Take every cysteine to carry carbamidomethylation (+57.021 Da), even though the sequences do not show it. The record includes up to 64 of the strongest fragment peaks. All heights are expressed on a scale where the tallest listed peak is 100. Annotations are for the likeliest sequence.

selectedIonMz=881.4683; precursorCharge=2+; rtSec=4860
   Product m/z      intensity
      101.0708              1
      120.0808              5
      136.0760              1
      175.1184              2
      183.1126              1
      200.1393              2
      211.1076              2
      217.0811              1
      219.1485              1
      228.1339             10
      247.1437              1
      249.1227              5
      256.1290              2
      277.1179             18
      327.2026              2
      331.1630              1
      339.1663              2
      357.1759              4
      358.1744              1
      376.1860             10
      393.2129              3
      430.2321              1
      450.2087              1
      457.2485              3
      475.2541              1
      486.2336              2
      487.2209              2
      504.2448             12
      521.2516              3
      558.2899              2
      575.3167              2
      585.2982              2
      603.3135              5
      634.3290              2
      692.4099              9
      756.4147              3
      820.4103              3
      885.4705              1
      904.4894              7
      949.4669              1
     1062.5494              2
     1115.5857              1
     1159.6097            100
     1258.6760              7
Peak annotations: 175.12 is y1 | 692.41 is y6 | 904.49 is y8 | 1062.55 is y10 | 1159.61 is y11 | 1258.68 is y12 | 277.12 is b2 | 376.19 is b3 | 504.24 is b4 | 603.31 is b5 | 358.17 is b3-H2O | 486.23 is b4-H2O | 487.22 is b4-NH3 | 585.30 is b5-H2O | 249.12 is a2 | 575.32 is a5 | 200.14 is int. VQ-CO | 228.13 is int. VQ | 256.13 is int. PGT | 327.20 is int. VQV | 339.17 is int. EVQ-H2O | 357.18 is int. EVQ | 101.07 is imm(Q) | 120.08 is imm(F) | 136.08 is imm(Y)
Rank 1: FEVQVPGTPDIGAYIR
Conf.: 0.90
PTMs: none
Formula: C81H124N20O24
Precursor mass error: +7.0 ppm
Share of listed intensity explained: 86%
Source protein: Dynein, axonemal, heavy chain 3, isoform D (Dnah3, Q9VZ77)
Residues: 4263-4278
Order not fixed by the main ion series: F1-E2, G7-T8, P9-D10, I11-I15
Likely co-fragmented peptide: VSSEFDFQWLAQM[Oxidation]R/2 at m/z 880.41, with 450.21 is y3 | 521.25 is y4 | 634.33 is y5 | 820.41 is y6

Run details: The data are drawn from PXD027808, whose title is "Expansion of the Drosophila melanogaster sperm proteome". organism=Drosophila melanogaster. Recorded for this sample: strain: w1118; material: sperm from seminal vesicles; time: 7 days old; medium: cornmeal medium. Cleaved with trypsin. The spectra were recorded on Q Exactive.